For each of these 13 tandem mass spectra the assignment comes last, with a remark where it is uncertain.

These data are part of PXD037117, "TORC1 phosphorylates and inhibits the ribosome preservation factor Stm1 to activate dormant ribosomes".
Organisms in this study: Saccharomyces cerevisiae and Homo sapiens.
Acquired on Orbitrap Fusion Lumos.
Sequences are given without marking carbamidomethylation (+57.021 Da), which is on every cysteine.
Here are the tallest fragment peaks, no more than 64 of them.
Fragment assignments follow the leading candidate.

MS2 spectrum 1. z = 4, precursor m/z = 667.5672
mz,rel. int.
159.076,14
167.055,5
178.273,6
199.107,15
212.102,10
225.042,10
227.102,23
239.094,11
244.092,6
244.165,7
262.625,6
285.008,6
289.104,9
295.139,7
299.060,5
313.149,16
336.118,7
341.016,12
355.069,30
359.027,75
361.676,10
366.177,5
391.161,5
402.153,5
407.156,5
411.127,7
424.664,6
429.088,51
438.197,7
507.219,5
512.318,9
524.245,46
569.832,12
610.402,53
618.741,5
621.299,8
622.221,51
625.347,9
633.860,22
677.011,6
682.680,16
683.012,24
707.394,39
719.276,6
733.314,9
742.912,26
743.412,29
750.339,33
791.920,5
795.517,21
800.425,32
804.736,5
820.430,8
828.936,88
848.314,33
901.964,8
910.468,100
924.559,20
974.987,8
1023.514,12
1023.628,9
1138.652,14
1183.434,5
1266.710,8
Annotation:
- 244.165: y2 +PK
- 610.402: y5 +PLR
- 795.517: y7 +GK
- 924.559: y8 +E
- 1023.628: y9 +V
- 512.318: y9^2+
- 1138.652: y10 +D
- 569.832: y10^2+
- 1266.710: y11 +Q
- 633.860: y11^2+
- 707.394: y12^2+ +F
- 742.912: y13^2+ +A
- 800.425: y14^2+ +D
- 828.936: y15^2+ +G
- 910.468: y16^2+ +Y
- 974.987: y17^2+ +E
- 1023.514: y18^2+ +P
- 682.680: y18^3+
- 159.076: b2 +SA
- 411.127: b4 +AT(ph)
- 622.221: b6 +PN
- 719.276: b7 +P
- 848.314: b8 +E
- 1183.434: b11 +YGD
- 625.347: y11-NH3^2+
- 791.920: y14-NH3^2+
- 820.430: y15-NH3^2+
- 212.102: b3-H2O
- 313.149: b4-H3PO4
- 524.245: b6-H3PO4
- 621.299: b7-H3PO4
- 750.339: b8-H3PO4
- 199.107: internal-PE-CO
- 227.102: internal-PE
- 244.092: internal-QD
- 336.118: internal-YGD
- 391.161: internal-FQD
- 407.156: internal-YGDA
- 438.197: internal-PNPE
- 683.012: y18^3+ isotope
- 743.412: y13^2+ isotope
Leading candidate: SAAT(ph)PNPEYGDAFQDVEGKPLRPK [0.80]; alternatively S(ph)AATPNPEYGDAFQDVEGKPLRPK [0.20]
These differ only in where the modification sits.

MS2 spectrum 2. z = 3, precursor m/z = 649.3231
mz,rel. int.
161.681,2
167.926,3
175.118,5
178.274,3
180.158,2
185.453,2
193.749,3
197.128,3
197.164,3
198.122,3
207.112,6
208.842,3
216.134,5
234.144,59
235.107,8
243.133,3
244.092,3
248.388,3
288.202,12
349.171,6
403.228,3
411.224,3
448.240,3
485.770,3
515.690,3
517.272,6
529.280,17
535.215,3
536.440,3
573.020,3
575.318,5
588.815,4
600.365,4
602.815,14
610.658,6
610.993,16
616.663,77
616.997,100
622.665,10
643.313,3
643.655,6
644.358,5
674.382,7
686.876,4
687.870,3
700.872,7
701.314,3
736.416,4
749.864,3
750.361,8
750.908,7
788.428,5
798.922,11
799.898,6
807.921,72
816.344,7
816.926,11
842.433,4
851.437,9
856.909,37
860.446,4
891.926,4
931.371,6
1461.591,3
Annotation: none
Leading candidate: unassigned

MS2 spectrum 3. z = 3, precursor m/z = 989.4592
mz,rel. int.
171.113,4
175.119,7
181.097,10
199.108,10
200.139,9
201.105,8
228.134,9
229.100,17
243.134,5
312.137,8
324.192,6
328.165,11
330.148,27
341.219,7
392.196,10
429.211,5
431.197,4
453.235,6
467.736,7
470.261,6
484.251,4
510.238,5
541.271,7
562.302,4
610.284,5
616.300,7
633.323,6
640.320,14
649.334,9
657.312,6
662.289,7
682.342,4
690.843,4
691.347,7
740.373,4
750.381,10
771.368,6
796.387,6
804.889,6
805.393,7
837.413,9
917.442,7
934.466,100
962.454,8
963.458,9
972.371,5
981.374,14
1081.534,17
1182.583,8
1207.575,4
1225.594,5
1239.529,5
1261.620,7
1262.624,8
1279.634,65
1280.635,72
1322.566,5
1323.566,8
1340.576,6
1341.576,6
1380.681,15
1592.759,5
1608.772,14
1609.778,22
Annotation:
- 392.196: y3 +NMK
- 562.302: y5 +GI
- 649.334: y6 +S
- 750.381: y7 +T
- 837.413: y8 +S
- 934.466: y9 +P
- 467.736: y9^2+
- 1081.534: y10 +F
- 541.271: y10^2+
- 1182.583: y11 +T
- 1279.634: y12 +P
- 640.320: y12^2+
- 1380.681: y13 +T
- 690.843: y13^2+
- 1608.772: y15 +PM
- 804.889: y15^2+
- 228.134: b2 +QV
- 341.219: b3 +L
- 470.261: b4 +E
- 633.323: b5 +Y
- 917.442: y9-NH3
- 1261.620: y12-H2O
- 324.192: b3-NH3
- 453.235: b4-NH3
- 616.300: b5-NH3
- 1239.529: b11-H2O
- 1340.576: b12-H2O
- 200.139: a2
- 171.113: internal-GI
- 181.097: internal-PT-H2O
- 199.108: internal-PT
- 201.105: internal-PM-CO
- 229.100: internal-PM
- 243.134: internal-LE
- 312.137: internal-TPM-H2O
- 330.148: internal-TPM
- 431.197: internal-TTPM
- 691.347: y13^2+ isotope
- 805.393: y15^2+ isotope
- 1262.624: y12-H2O isotope
- 1280.635: y12 isotope
- 1341.576: b12-H2O isotope
- 1609.778: y15 isotope
Leading candidate: QVLEYSS(ph)PTATTPMTPTFPSTSGINMK [0.70]; alternatively QVLEYS(ph)SPTATTPMTPTFPSTSGINMK [0.20]; alternatively QVLEYSSPT(ph)ATTPMTPTFPSTSGINMK [0.05]
These differ only in where the modification sits.

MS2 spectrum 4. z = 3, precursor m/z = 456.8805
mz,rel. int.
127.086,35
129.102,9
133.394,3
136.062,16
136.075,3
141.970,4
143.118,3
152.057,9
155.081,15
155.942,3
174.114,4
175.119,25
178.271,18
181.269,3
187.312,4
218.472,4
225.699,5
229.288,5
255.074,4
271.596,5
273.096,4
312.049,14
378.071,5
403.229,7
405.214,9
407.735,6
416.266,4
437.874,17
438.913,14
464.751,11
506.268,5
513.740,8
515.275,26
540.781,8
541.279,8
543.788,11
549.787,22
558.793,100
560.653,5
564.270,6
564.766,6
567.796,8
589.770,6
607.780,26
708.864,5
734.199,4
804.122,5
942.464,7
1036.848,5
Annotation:
- 175.119: y1 +R
- 403.229: y3 +LD
- 513.740: y8^2+
- 607.780: y10^2+ +ST
- 437.874: y11^3+ +P
- 155.081: b2 +GP
- 464.751: y8-H3PO4^2+
- 515.275: y9-H3PO4^2+
- 558.793: y10-H3PO4^2+
- 127.086: a2
Leading candidate: GPSTNVRSS(ph)LDR [0.60]; alternatively GPSTNVRS(ph)SLDR [0.40]
These differ only in where the modification sits.

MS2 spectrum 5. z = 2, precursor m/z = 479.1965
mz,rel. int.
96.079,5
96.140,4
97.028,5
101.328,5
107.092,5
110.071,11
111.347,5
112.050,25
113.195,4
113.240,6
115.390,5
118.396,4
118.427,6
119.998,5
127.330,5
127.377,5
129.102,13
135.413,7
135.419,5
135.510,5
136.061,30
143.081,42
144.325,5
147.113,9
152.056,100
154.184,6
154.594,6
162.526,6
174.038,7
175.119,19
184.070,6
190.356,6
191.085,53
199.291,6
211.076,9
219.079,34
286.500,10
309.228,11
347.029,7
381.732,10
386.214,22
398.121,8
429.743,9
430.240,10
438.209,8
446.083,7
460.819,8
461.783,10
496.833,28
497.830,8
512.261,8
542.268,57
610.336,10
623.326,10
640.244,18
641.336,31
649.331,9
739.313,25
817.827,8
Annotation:
- 175.119: y1 +R
- 386.214: y3 +PN
- 640.244: y5 +SS(ph)
- 739.313: y6 +V
- 219.079: b2 +SM
- 542.268: y5-H3PO4
- 641.336: y6-H3PO4
- 191.085: a2
Leading candidate: SMVSS(ph)PNR [0.80]; alternatively SMVS(ph)SPNR [0.20]
These differ only in where the modification sits.

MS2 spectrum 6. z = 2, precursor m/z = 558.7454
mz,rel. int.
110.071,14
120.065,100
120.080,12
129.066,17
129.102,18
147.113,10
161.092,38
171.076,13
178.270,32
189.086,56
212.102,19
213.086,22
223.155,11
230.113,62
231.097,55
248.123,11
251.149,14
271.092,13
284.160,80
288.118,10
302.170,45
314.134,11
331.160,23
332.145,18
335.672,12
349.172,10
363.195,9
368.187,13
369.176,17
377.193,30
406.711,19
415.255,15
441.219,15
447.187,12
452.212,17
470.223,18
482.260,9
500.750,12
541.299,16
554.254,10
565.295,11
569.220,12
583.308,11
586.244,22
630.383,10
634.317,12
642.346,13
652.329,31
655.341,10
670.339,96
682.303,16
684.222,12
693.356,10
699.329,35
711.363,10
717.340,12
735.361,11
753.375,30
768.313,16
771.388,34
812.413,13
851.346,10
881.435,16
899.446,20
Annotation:
- 120.065: y1 +T
- 248.123: y2 +Q
- 349.172: y3 +T
- 189.086: b2 +TS
- 302.170: b3 +L
- 415.255: b4 +L
- 768.313: b7 +S(ph)GE
- 230.113: y2-H2O
- 231.097: y2-NH3
- 331.160: y3-H2O
- 332.145: y3-NH3
- 684.222: y6-H2O
- 717.340: y7-H3PO4
- 171.076: b2-H2O
- 284.160: b3-H2O
- 541.299: b6-H3PO4
- 670.339: b7-H3PO4
- 771.388: b8-H3PO4
- 851.346: b8-H2O
- 899.446: b9-H3PO4
- 161.092: a2
- 288.118: internal-GET
Leading candidate: TSLLS(ph)GETQT [0.98]

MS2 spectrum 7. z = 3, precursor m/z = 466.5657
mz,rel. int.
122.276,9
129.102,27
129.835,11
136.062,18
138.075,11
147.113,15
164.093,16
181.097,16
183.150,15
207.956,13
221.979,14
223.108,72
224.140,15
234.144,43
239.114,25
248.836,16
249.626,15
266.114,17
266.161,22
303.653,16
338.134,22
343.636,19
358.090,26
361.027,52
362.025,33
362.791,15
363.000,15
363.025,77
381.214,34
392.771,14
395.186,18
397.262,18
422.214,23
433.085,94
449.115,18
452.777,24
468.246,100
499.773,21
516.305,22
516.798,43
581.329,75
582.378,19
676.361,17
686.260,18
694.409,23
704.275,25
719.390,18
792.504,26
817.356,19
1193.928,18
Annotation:
- 147.113: y1 +K
- 234.144: y2 +S
- 381.214: y3 +F
- 468.246: y4 +S
- 581.329: y5 +L
- 694.409: y6 +L
- 266.161: b2 +KH
- 704.275: b6
- 817.356: b7 +L
- 129.102: y1-H2O
- 422.214: b4-H3PO4
- 686.260: b6-H2O
- 303.653: b6-H3PO4^2+
- 343.636: b6-H2O^2+
- 719.390: b7-H3PO4
Leading candidate: KHSS(ph)PSLLSFSK [0.75]; alternatively KHS(ph)SPSLLSFSK [0.20]
These differ only in where the modification sits.

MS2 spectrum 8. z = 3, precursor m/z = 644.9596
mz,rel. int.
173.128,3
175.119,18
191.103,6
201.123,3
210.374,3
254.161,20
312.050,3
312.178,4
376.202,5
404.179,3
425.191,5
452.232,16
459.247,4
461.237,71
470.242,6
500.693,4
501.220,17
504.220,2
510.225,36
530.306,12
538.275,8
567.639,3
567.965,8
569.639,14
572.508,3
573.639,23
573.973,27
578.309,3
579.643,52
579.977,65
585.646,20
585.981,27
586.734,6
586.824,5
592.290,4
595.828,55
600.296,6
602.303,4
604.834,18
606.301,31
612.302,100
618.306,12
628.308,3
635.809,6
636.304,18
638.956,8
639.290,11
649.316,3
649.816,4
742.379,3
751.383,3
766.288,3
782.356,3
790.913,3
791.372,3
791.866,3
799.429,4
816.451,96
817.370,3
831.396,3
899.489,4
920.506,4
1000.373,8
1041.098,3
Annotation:
- 175.119: y1 +R
- 312.178: y2 +H
- 459.247: y3 +F
- 816.451: y6 +PIF
- 649.316: y10^2+
- 254.161: b2 +RP
- 425.191: b7^2+
- 799.429: y6-NH3
- 899.489: y7-H3PO4
- 791.372: y13-H3PO4^2+
- 538.275: b5-H3PO4
- 376.202: b7-H3PO4^2+
- 510.225: b9-H3PO4^2+
- 612.302: prec-H3PO4^3+
- 638.956: prec-H2O^3+
- 639.290: prec-NH3^3+
- 649.816: y10^2+ isotope
- 791.866: y13-H3PO4^2+ isotope
Leading candidate: RPSQS(ph)GRST(ph)PIFFHR [0.45]; alternatively RPS(ph)QSGRST(ph)PIFFHR [0.40]; alternatively RPSQS(ph)GRS(ph)TPIFFHR [0.05]; alternatively RPS(ph)QSGRS(ph)TPIFFHR [0.05]
These differ only in where the modification sits.

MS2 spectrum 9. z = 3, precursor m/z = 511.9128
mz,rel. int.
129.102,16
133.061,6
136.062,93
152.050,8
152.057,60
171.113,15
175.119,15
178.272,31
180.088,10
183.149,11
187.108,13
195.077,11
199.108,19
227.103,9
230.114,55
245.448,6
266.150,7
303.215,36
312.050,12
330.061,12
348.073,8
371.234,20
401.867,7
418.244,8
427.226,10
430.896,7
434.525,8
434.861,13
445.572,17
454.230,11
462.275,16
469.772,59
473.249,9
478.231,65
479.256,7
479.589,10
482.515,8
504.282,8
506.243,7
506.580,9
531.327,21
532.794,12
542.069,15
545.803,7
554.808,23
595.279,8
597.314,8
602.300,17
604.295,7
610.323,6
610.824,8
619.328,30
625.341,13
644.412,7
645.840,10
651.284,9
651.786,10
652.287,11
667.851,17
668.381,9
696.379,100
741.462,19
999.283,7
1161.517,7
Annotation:
- 175.119: y1 +R
- 469.772: y8^2+
- 478.231: y12^3+
- 199.108: b2 +TP
- 651.786: b11^2+
- 504.282: y9-H3PO4^2+
- 554.808: y10-H3PO4^2+
- 619.328: y11-H3PO4^2+
- 667.851: y12-H3PO4^2+
- 595.279: b6-H3PO4
- 171.113: a2
- 479.256: prec-H3PO4^3+
- 506.243: prec-NH3^3+
- 479.589: prec-H3PO4^3+ isotope
- 506.580: prec-NH3^3+ isotope
- 652.287: b11^2+ isotope
Leading candidate: TPETS(ph)PPKRPMGR [0.98]

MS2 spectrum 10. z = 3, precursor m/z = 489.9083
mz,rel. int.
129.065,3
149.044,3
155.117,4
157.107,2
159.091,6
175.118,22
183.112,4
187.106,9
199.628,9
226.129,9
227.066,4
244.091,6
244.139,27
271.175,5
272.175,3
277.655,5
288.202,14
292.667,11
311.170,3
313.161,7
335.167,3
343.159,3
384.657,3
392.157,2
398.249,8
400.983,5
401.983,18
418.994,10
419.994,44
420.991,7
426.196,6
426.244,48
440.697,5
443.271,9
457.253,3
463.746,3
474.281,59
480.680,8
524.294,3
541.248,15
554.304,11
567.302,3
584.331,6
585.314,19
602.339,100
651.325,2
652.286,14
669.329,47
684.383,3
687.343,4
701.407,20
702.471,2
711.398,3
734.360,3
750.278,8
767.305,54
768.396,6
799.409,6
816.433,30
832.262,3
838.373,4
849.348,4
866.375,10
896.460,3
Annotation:
- 175.118: y1 +R
- 288.202: y2 +I
- 474.281: y3 +W
- 602.339: y4 +Q
- 701.407: y5 +V
- 816.433: y6 +D
- 244.139: b2 +RS
- 767.305: b6
- 866.375: b7 +V
- 157.107: y1-H2O
- 271.175: y2-NH3
- 584.331: y4-H2O
- 585.314: y4-NH3
- 684.383: y5-NH3
- 799.409: y6-NH3
- 463.746: y7-H2O^2+
- 226.129: b2-H2O
- 313.161: b3-H3PO4
- 426.244: b4-H3PO4
- 554.304: b5-H3PO4
- 277.655: b5-H3PO4^2+
- 669.329: b6-H3PO4
- 750.278: b6-NH3
- 335.167: b6-H3PO4^2+
- 768.396: b7-H3PO4
- 849.348: b7-NH3
- 896.460: b8-H3PO4
- 838.373: a7
- 734.360: prec^2+
- 244.091: internal-QD
- 343.159: internal-QDV
- 159.091: imm. W
Leading candidate: RSS(ph)IQDVQWIR [0.85]; alternatively RS(ph)SIQDVQWIR [0.15]
These differ only in where the modification sits.

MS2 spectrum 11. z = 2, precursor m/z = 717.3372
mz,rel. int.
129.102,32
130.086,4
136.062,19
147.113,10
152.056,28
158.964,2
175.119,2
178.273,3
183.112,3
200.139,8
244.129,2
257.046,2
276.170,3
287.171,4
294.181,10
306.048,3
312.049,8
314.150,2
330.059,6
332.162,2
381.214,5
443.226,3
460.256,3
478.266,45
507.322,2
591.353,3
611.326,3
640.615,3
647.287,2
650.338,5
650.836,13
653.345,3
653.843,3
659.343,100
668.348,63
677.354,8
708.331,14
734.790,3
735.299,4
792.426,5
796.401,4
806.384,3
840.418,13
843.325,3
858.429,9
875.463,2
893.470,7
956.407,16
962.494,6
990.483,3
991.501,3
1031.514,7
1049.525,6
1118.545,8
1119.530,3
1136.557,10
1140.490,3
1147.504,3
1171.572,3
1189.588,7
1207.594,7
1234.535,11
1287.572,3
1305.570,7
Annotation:
- 147.113: y1 +K
- 294.181: y2 +F
- 381.214: y3 +S
- 478.266: y4 +P
- 591.353: y5 +L
- 792.426: y7 +SN
- 893.470: y8 +T
- 1147.504: y10 +SS(ph)
- 1234.535: y11 +S
- 1305.570: y12 +A
- 200.139: b2 +KA
- 287.171: b3 +S
- 843.325: b8
- 956.407: b9 +L
- 1140.490: b11 +PS
- 1287.572: b12 +F
- 129.102: y1-H2O
- 130.086: y1-NH3
- 276.170: y2-H2O
- 460.256: y4-H2O
- 875.463: y8-H2O
- 962.494: y9-H3PO4
- 1049.525: y10-H3PO4
- 1136.557: y11-H3PO4
- 1207.594: y12-H3PO4
- 183.112: b2-NH3
- 443.226: b5-H3PO4
- 858.429: b9-H3PO4
- 1189.588: b12-H3PO4
- 668.348: prec-H3PO4^2+
- 708.331: prec-H2O^2+
- 314.150: internal-PSF-H2O
- 332.162: internal-PSF
Leading candidate: KASSS(ph)TSNLPSFK [0.75]; alternatively KASS(ph)STSNLPSFK [0.15]
These differ only in where the modification sits.

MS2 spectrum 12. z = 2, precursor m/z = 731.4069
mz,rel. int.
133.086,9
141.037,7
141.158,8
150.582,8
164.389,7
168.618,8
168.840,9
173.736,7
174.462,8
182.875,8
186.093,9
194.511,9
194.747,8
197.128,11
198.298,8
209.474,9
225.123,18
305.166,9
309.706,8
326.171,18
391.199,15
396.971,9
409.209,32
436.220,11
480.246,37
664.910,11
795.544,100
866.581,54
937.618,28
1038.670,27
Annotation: none
Leading candidate: none found

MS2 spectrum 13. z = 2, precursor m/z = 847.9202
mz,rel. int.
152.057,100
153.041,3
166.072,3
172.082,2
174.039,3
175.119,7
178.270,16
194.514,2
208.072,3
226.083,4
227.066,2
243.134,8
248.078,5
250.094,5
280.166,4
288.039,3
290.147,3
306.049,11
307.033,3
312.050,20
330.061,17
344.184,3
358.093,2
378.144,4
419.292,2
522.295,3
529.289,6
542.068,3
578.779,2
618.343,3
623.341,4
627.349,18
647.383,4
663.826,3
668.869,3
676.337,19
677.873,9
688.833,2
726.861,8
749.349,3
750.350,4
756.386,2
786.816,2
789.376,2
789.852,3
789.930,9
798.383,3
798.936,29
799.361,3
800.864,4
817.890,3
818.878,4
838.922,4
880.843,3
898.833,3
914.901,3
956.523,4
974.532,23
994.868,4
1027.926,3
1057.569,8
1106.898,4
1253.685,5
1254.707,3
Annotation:
- 175.119: y1 +R
- 290.147: y2 +D
- 647.383: y5 +TKK
- 974.532: y8 +PTE
- 676.337: y11^2+ +PVT(ph)
- 726.861: y12^2+ +T
- 243.134: b2 +IE
- 344.184: b3 +T
- 956.523: y8-H2O
- 1057.569: y9-H3PO4
- 1253.685: y11-H3PO4
- 627.349: y11-H3PO4^2+
- 677.873: y12-H3PO4^2+
- 522.295: b5-H2O
- 623.341: b6-H3PO4
- 798.936: prec-H3PO4^2+
- 838.922: prec-H2O^2+
- 378.144: internal-PVT(ph)
- 1254.707: y11-H3PO4 isotope
Leading candidate: IETPVT(ph)PTETKKDR [0.98]